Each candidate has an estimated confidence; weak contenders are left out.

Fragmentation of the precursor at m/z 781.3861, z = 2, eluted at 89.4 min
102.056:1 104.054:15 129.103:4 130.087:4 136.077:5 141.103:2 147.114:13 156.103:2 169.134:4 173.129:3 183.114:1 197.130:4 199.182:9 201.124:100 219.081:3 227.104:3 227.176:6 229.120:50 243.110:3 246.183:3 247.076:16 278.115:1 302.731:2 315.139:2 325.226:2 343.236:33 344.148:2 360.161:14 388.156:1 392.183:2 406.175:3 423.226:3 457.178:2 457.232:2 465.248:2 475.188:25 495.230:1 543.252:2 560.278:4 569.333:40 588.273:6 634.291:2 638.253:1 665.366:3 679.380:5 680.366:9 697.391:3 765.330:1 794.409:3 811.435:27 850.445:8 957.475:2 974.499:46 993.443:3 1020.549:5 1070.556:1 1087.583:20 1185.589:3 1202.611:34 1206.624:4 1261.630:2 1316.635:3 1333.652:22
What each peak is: {"147.11": "y1", "246.18": "y2", "343.24": "y3", "569.33": "y5", "697.39": "y6", "811.44": "y7", "974.50": "y8", "1087.58": "y9", "1202.61": "y10", "1333.65": "y11", "229.12": "b2", "360.16": "b3", "475.19": "b4", "588.27": "b5", "993.44": "b8", "129.10": "y1-H2O", "130.09": "y1-NH3", "325.23": "y3-H2O", "679.38": "y6-H2O", "680.37": "y6-NH3", "794.41": "y7-NH3", "957.48": "y8-NH3", "1070.56": "y9-NH3", "1185.59": "y10-NH3", "1316.64": "y11-NH3", "457.18": "b4-H2O", "201.12": "a2", "560.28": "a5", "169.13": "internal-PV-CO", "197.13": "internal-PV", "219.08": "internal-MD-CO", "227.10": "internal-PE", "243.11": "internal-NQ", "247.08": "internal-MD", "278.12": "internal-YN", "392.18": "internal-DLY", "406.18": "internal-YNQ", "423.23": "internal-PEPV", "102.06": "immonium E", "104.05": "immonium M", "136.08": "immonium Y"}
Candidate sequences:
#1 DIMDLYNQPEPVK [99%]
Chemical formula: C69H108N16O23S; Monoisotopic mass: 1560.7494 Da; Share of listed intensity explained: 90%; From protein: Interleukin-36 alpha (IL36A, Q9UHA7); Residues: 91-103; Organism: Homo sapiens; Stretches of unproven order: D1-I2, P9-E10

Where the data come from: Organism(s): Homo sapiens. Sample conditions: material: saliva; clinical group: healthy. The proteins had been digested by trypsin. Fragmentation used: HCD.